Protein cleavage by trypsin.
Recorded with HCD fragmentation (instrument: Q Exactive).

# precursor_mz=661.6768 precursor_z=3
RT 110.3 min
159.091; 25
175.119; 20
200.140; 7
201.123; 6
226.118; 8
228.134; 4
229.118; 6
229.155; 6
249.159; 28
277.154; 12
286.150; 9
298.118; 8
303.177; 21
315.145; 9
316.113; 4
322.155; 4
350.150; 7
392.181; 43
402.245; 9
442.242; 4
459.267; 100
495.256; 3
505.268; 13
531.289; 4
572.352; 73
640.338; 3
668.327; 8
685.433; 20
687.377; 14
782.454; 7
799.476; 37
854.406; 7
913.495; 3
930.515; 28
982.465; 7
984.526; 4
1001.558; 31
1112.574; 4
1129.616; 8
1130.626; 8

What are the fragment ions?
175.119 (y1); 303.177 (y2); 402.245 (y3); 459.267 (y4); 572.352 (y5); 685.433 (y6); 799.476 (y7); 930.515 (y8); 1001.558 (y9); 1129.616 (y10); 277.154 (b2); 392.181 (b3); 505.268 (b4); 668.327 (b5); 854.406 (b6); 982.465 (b7); 286.150 (y2-NH3); 442.242 (y4-NH3); 782.454 (y7-NH3); 913.495 (y8-NH3); 984.526 (y9-NH3); 249.159 (a2); 640.338 (a5); 200.140 (NL-CO internal); 201.123 (DL-CO internal); 228.134 (NL internal); 229.118 (DL internal); 315.145 (WQ internal); 322.155 (YW-CO internal); 350.150 (YW internal); 159.091 (imm W); 1130.626 (y10 13C)

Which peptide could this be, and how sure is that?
{"LYDLYWQAMNLLGVQR": 0.99}

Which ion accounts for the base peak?
m/z 459.267 is identified as y4, representing the last 4 residues (GVQR), charge 1+.